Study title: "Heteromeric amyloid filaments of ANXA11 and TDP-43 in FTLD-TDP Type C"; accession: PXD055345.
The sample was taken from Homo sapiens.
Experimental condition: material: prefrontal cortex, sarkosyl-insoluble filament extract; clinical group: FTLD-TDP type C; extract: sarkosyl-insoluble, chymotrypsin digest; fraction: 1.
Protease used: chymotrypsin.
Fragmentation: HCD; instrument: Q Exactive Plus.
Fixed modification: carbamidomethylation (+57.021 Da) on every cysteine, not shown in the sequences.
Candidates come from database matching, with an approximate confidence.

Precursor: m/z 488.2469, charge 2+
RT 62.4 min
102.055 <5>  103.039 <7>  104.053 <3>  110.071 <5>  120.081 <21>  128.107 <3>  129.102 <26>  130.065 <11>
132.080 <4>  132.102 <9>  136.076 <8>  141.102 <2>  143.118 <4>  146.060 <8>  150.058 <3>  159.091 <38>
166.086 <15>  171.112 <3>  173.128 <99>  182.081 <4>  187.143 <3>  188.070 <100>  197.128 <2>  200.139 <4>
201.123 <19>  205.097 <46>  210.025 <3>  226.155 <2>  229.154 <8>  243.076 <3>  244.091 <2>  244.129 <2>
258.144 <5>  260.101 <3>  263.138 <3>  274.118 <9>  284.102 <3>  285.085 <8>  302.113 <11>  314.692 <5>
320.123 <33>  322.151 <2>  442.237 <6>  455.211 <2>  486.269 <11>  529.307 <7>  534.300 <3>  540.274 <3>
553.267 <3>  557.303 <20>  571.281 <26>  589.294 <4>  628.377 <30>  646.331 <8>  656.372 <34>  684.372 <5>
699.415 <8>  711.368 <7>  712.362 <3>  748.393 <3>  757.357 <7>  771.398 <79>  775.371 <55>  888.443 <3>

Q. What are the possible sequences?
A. SLERAVDW
Match probability: 99%

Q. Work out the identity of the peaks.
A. 102.055 = E immonium; 143.118 = AV-CO internal; 159.091 = W immonium; 171.112 = AV internal; 173.128 = a2; 201.123 = b2; 205.097 = y1; 302.113 = y2-H2O; 320.123 = y2; 442.237 = RAVD internal; 486.269 = b4; 529.307 = a5; 540.274 = b5-NH3; 557.303 = b5; 628.377 = a6; 646.331 = y5; 656.372 = b6; 757.357 = y6-H2O; 771.398 = b7; 775.371 = y6

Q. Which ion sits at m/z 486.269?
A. m/z 486.269 = b4; the first 4 residues (SLER), charge 1+.

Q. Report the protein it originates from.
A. Ubiquitin carboxyl-terminal hydrolase 5 (USP5, P45974), residues 751 to 758.

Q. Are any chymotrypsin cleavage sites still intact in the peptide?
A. 1 (after L2).

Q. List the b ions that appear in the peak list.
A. b2, b4, b5, b6 and b7.